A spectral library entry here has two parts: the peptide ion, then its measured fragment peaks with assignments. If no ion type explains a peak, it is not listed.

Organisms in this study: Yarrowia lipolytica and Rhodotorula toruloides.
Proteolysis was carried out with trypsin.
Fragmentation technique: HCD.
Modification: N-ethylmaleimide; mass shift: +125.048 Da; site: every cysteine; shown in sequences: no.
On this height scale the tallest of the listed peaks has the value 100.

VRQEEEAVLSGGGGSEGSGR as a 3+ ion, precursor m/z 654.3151
175.119	6	y1
315.167	12	internal-LSGG
325.151	7	y7++
373.165	4	y9-H2O++
376.194	17	y4
382.171	4	y9++
386.186	6	b6++
410.683	4	y10++
412.701	4	b7-H2O++
421.704	22	b7++
445.190	6	y11-H2O++
471.238	14	b8++
505.239	12	y5
510.741	6	y12++
592.274	12	y6
619.313	8	b12-H2O++
648.311	8	parent-H2O+++
649.290	18	y7
706.311	25	y8
763.334	38	y9
771.364	16	b6
820.355	71	y10
842.400	67	b7
889.376	7	y11-H2O
907.387	86	y11
913.475	18	a8
941.468	100	b8
1002.464	5	y12-H2O
1020.469	26	y12
1026.557	5	a9
1054.551	25	b9
1141.578	5	b10
1198.600	4	b11
Match confidence: 99%

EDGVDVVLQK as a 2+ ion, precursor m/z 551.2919
129.101	21	y1-H2O
130.085	8	y1-NH3
147.112	19	y1
157.096	3	internal-GV
187.106	3	internal-VD-CO
199.143	2	internal-VV
215.101	7	internal-VD
217.081	7	a2
227.065	23	b2-H2O
242.149	7	internal-LQ
245.075	7	b2
257.161	6	y2-H2O
258.144	15	y2-NH3
272.123	9	internal-DGV
275.170	21	y2
284.088	6	b3-H2O
302.097	9	b3
314.170	14	internal-VDV
371.194	4	internal-GVDV
383.155	12	b4-H2O
388.255	33	y3
427.254	6	internal-DVVL
487.323	32	y4
498.181	23	b5-H2O
586.393	24	y5
597.255	11	b6-H2O
684.390	7	y6-NH3
701.419	100	y6
800.490	5	y7
857.511	23	y8
972.539	5	y9
Match confidence: 99%

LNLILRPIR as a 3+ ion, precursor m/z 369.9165
158.092	1	y1-NH3
175.118	12	y1
199.180	6	internal-LI-CO
200.138	10	a2
211.107	5	b2-NH3
227.174	2	internal-LI
228.133	10	b2
271.180	2	y4++
319.209	1	y5-NH3++
327.723	19	y5++
341.218	3	b3
368.229	2	y3-NH3
384.265	20	y6++
385.255	10	y3
432.296	1	y7-NH3++
440.807	57	y7++
489.316	41	y8-NH3++
497.829	100	y8++
524.330	5	y4-NH3
637.414	17	y5-NH3
654.442	2	y5
750.498	9	y6-NH3
767.525	1	y6
792.544	4	a7
803.512	1	b7-NH3
820.538	3	b7
Match confidence: 99%

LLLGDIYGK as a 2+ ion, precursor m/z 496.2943
129.101	2	y1-H2O
136.075	1	immonium Y
147.112	1	y1
199.179	63	a2
204.133	4	y2
227.174	30	b2
286.139	4	internal-LGD
340.260	1	b3
367.197	12	y3
399.224	2	internal-LLGD
439.750	1	y8++
449.201	2	internal-GDIY
480.282	5	y4
595.306	4	y5
652.329	34	y6
747.394	1	y7-H2O
765.411	100	y7
Match confidence: 99%